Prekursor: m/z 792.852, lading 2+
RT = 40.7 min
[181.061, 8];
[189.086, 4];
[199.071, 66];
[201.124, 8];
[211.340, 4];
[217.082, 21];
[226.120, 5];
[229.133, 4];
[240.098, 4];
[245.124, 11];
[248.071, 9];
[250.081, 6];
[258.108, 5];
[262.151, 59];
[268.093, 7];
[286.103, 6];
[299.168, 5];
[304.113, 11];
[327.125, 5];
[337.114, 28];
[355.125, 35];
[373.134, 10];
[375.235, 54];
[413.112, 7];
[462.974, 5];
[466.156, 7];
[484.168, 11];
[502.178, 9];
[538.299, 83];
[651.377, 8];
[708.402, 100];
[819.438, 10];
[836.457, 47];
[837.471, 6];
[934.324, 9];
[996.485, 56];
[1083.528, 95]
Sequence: (pyro)-QSSSESC(cam)QGLYLSR
ID confidence: 99%
Modified residues: cyclisation to pyroglutamate on the N-terminus and carbamidomethylation on C7; Explained intensity: 90%; Organism: Leishmania mexicana; Observed mass: 1583.689 Da
Assigned peaks:
| m/z | ion |
|---|---|
| 262.15 | y2 |
| 375.24 | y3 |
| 538.30 | y4 |
| 651.38 | y5 |
| 708.40 | y6 |
| 836.46 | y7 |
| 996.49 | y8 |
| 1083.53 | y9 |
| 199.07 | b2 |
| 286.10 | b3 |
| 373.13 | b4 |
| 502.18 | b5 |
| 934.32 | b9 |
| 245.12 | y2-NH3 |
| 819.44 | y7-NH3 |
| 181.06 | b2-H2O |
| 268.09 | b3-H2O |
| 355.13 | b4-H2O |
| 484.17 | b5-H2O |
| 258.11 | a3 |
| 189.09 | SE-CO internal |
| 201.12 | LS internal |
| 217.08 | SE internal |
| 248.07 | SC(cam) internal |
| 304.11 | SSE internal |

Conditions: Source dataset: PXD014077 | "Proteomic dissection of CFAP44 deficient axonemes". The sample derives from Leishmania mexicana MHOM/GT/2001/U1103. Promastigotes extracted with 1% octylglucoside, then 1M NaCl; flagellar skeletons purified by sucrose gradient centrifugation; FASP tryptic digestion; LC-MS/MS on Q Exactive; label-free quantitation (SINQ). Experimental condition: strain: MHOM/GT/2001/U1103 Cas9 T7; material: flagellar skeletons (axonemes) of promastigotes; genotype: parental (Cas9 T7); extract: detergent- and salt-insoluble flagellar skeleton fraction. The protease here was trypsin. MS/MS on Q Exactive, fragmentation by HCD.